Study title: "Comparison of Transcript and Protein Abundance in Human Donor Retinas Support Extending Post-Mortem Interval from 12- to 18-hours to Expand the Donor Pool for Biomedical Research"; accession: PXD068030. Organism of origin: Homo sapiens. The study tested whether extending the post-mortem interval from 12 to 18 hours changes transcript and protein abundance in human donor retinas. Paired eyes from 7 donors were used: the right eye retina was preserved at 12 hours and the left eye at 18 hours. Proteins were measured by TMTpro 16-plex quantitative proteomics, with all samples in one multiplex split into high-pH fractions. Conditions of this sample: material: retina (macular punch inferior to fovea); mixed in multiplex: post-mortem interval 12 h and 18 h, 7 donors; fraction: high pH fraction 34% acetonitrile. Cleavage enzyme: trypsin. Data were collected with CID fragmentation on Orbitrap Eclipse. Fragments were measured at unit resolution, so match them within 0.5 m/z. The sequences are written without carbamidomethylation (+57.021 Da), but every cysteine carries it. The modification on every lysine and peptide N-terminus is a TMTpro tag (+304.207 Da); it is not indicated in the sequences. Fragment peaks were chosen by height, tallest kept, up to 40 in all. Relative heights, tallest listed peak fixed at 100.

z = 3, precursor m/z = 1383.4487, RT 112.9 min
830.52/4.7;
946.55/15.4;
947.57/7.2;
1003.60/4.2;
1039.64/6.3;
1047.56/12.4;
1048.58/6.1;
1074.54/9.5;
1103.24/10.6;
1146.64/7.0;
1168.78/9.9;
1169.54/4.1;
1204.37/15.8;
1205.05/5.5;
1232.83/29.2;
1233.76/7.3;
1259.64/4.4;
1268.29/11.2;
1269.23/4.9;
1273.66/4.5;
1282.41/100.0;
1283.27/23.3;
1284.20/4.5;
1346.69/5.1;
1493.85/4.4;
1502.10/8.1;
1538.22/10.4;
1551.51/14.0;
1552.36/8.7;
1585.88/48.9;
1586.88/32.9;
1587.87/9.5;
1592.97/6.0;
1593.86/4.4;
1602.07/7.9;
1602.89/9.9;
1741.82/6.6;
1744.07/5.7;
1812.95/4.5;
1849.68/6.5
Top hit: LLLADEN[+0.9840]GHVGGLNLLAAGAMAGVPAASLVTPADVIK
Probability correct: 0.75
Other possibilities: LLLADENGHVGGLN[+0.9840]LLAAGAMAGVPAASLVTPADVIK - 0.05
The doubt is over which residue is modified.
Ion assignments (best match): 946.55 = y6; 1047.56 = y7; 1146.64 = y8; 1259.64 = y9; 1346.69 = y10; 1585.88 = y13; 1812.95 = y16; 1538.22 = y30^2+; 830.52 = b5; 1074.54 = b7; 1003.60 = b17^2+; 1103.24 = b20^2+; 1168.78 = b21^2+; 1204.37 = b22^2+; 1232.83 = b23^2+; 1282.41 = b24^2+; 1502.10 = b29^2+; 1551.51 = b30^2+; 1602.07 = b31^2+; 1849.68 = b36^2+; 1592.97 = b31-H2O^2+; 947.57 = y6 13C; 1048.58 = y7 13C; 1586.88 = y13 13C